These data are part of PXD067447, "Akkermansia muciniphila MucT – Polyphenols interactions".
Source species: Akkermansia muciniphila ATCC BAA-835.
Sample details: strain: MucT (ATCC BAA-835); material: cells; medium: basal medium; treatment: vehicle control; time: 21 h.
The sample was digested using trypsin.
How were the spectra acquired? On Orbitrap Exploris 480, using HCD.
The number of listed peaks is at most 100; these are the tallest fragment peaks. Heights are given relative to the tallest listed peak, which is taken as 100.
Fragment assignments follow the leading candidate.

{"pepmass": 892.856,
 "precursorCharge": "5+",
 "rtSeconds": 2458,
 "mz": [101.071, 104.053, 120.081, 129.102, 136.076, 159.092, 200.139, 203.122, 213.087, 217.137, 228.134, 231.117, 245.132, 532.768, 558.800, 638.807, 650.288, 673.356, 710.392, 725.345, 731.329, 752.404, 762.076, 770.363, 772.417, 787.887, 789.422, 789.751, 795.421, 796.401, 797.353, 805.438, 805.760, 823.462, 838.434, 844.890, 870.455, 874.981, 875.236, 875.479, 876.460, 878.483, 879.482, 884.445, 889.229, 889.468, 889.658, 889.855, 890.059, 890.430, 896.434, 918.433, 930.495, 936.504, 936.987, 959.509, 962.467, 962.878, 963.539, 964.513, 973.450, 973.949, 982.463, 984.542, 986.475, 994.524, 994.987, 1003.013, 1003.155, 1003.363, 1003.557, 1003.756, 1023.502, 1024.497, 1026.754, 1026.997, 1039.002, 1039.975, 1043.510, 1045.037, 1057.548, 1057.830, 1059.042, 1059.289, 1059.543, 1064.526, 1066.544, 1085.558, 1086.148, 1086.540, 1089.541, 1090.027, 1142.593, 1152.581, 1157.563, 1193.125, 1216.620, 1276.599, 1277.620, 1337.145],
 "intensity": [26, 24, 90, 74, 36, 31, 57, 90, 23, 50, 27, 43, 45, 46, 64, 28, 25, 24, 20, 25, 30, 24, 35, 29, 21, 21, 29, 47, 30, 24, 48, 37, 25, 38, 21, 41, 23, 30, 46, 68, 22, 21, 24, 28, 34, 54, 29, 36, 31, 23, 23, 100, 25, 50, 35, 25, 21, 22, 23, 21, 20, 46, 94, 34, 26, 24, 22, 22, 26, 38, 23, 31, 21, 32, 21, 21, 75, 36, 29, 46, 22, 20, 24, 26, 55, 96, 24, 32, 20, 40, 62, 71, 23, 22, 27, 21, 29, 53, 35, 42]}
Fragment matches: 731.329 (y12²⁺), 844.890 (y14²⁺ +NL), 918.433 (y15²⁺ +F), 982.463 (y16²⁺ +Q), 1039.002 (y17²⁺ +I), 1089.541 (y18²⁺ +T), 228.134 (b2 +NI), 1059.543 (b9), 936.504 (b16²⁺), 1085.558 (b19²⁺ +PSN), 795.421 (b21³⁺ +LT), 973.450 (y16-H2O²⁺), 973.949 (y16-NH3²⁺), 870.455 (b15-NH3²⁺), 200.139 (a2), 101.071 (imm Q), 120.081 (imm F), 136.076 (imm Y)
Matches: {"NIEKALENFEKAQKLDPSNLTIQFNLAEAHYVNHDYSR": 0.90}
Modifications: none
Explained intensity: 25%
Protein: TPR repeat-containing protein (Amuc_0316, B2UMV2)
Protein positions: 96-133
Organism: Akkermansia muciniphila
Precursor neutral mass: 4459.244 Da
Order taken from the database: N1-I2, E3-F9, E10-D16, P17-N19, N25-L26, A27-R38